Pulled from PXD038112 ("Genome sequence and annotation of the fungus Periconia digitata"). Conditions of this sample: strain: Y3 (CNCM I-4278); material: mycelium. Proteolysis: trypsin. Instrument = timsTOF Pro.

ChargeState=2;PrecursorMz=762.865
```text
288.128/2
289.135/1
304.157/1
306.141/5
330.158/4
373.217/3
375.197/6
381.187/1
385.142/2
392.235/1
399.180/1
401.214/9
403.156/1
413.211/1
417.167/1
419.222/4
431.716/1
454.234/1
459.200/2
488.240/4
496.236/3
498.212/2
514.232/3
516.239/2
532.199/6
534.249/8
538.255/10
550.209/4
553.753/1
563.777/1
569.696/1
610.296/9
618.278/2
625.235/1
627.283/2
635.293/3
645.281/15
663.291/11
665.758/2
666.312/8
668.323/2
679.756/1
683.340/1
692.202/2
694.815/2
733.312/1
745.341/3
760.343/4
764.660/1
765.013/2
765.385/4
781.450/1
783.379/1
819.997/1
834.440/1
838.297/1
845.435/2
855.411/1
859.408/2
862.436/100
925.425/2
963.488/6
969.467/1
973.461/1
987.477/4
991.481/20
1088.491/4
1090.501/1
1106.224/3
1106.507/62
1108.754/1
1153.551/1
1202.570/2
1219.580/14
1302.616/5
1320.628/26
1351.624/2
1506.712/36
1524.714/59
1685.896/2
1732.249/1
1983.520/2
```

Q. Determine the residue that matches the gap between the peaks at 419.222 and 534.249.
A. The distance between the peaks is 115.027, which fits the residue mass of aspartate (D), 115.027.

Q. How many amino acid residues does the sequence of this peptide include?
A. Peptide length = 13 residues.

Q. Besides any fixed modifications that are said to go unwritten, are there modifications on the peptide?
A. No modifications to list.

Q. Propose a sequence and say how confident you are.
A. {"GFTIDEPVQYAER": "high, 99%"}

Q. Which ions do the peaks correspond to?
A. 288.128 b3-H2O | 304.157 y2 | 306.141 b3 | 375.197 y3 | 401.214 b4-H2O | 419.222 b4 | 431.716 y7 2+ | 459.200 internal TIDE | 496.236 y8 2+ | 516.239 b5-H2O | 534.249 b5 | 538.255 y4 | 553.753 y9 2+ | 610.296 y10 2+ | 635.293 a6 | 645.281 b6-H2O | 663.291 b6 | 666.312 y5 | 760.343 b7 | 765.385 y6 | 859.408 b8 | 862.436 y7 | 969.467 b9-H2O | 973.461 y8-H2O | 987.477 b9 | 991.481 y8 | 1088.491 y9-H2O | 1106.507 y9 | 1202.570 y10-NH3 | 1219.580 y10 | 1302.616 y11-H2O | 1320.628 y11 | 1524.714 prec

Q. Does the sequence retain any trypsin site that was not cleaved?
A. No site was missed.

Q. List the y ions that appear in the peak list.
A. y2, y3, y4, y5, y6, y7, y8, y9, y10 and y11.

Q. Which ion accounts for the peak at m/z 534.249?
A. m/z 534.249 is assigned as b5, that is, the first 5 residues (GFTID), charge 1+.